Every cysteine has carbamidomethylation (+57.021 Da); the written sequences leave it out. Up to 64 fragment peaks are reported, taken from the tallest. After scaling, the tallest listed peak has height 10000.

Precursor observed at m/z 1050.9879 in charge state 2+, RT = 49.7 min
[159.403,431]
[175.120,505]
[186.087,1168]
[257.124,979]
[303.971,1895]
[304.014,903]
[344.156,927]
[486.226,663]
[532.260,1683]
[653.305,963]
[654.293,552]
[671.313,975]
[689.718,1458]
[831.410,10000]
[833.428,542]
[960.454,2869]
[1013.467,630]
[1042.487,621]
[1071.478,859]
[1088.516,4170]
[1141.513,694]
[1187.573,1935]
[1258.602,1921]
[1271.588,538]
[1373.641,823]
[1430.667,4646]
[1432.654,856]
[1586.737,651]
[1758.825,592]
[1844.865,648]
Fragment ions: 175.120 [y_1 +R], 532.260 [y_4 +GNW], 831.410 [y_7 +PTT], 960.454 [y_8 +E], 1088.516 [y_9 +Q], 1187.573 [y_10 +V], 1258.602 [y_11 +A], 1373.641 [y_12 +D], 1430.667 [y_13 +G], 1586.737 [y_15 +GV], 1844.865 [y_19], 186.087 [b_2 +NA], 257.124 [b_3 +A], 344.156 [b_4 +S], 671.313 [b_9], 1013.467 [b_13], 1141.513 [b_14 +Q], 1071.478 [y_9-17], 653.305 [b_9-18], 654.293 [b_9-17], 1042.487 [precursor-17^2]
Peptide matches:
* NAASGGGGVGDAVQEPTTGNWR (high)
Modified residues: none; Molecular formula: C86H133N29O33; Calculated mass: 2099.9621 Da; Error: -0.4 ppm; Bond coverage: 13 of 21; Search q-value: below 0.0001; Protein's organism: Bos taurus; Precursor neutral mass: 2099.961 Da

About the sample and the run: The sample was taken from Bos taurus. Digestion protease: trypsin. Fragmentation: HCD; instrument: Q Exactive HF.